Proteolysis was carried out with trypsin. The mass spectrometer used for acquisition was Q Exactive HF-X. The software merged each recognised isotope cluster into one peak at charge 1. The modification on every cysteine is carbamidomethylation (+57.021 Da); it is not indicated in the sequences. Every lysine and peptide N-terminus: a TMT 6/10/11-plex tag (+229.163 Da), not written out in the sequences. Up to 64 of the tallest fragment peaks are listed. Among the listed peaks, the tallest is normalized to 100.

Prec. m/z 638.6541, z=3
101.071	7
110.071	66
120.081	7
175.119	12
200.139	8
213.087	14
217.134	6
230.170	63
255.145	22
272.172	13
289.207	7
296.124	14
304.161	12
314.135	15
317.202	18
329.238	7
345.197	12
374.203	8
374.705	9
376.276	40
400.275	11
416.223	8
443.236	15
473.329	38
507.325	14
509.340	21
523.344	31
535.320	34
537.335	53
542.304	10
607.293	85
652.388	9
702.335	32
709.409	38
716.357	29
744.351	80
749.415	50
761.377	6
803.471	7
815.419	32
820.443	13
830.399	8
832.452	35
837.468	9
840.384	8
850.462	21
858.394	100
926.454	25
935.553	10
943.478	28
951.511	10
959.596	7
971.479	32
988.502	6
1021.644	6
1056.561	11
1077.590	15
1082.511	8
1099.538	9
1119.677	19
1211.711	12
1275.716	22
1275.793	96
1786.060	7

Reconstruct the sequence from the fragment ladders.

From precursor m/z 638.6541 and charge 3+, the neutral mass comes to 1912.940 Da.

The y ladder begins at 19.018 (water plus a proton) and is read from the C-terminus:
y1 175.119: +156.101 = R
y2 272.172: +97.053 = P
y4 443.236: +171.064 = a gap that may be G + N (this step gives no order)
y5 542.304: +99.068 = V
y6 702.335: +160.031 = C(+57.02)
y7 815.419: +113.084 = L/I
y8 943.478: +128.059 = Q
y9 1056.561: +113.083 = L/I
Interval from the last y ion to the full peptide (MH+): 857.39 = a gap of unknown composition

In the b series, reading runs from the N-terminus and begins at a proton (1.007):
b1 345.197: +344.190 = D with the terminal +229.16
b3 607.293: +262.096 = a gap that may be D + F, or M + M (this step gives no order)
b4 744.351: +137.058 = H
b5 858.394: +114.043 = N
b6 971.479: +113.085 = L/I
b7 1099.538: +128.059 = Q

Result: D[gap 262.096]HNLQLCV[gap 171.064]PR, incomplete where a mass is shown. Any L could be I.

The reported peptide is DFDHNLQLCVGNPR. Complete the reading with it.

The gap of 262.096 is FD, calculated 262.095.
The gap of 171.064 is GN, calculated 171.064.
The peptide's calculated mass is 1912.942 Da.

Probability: 0.99
Interpreted peaks:
Imm-Q 101.071
Imm-H 110.071
Imm-F 120.081
y1+ 175.119
whole tag 230.170
y2-NH3+ 255.145
y2+ 272.172
a1+ 317.202
b1+ 345.197
y4+ 443.236
y5+ 542.304
b3+ 607.293
y6+ 702.335
a4+ 716.357
b4+ 744.351
y7+ 815.419
a5+ 830.399
b5-H2O+ 840.384
b5+ 858.394
y8-NH3+ 926.454
y8+ 943.478
b6+ 971.479
y9+ 1056.561
b7-NH3+ 1082.511
b7+ 1099.538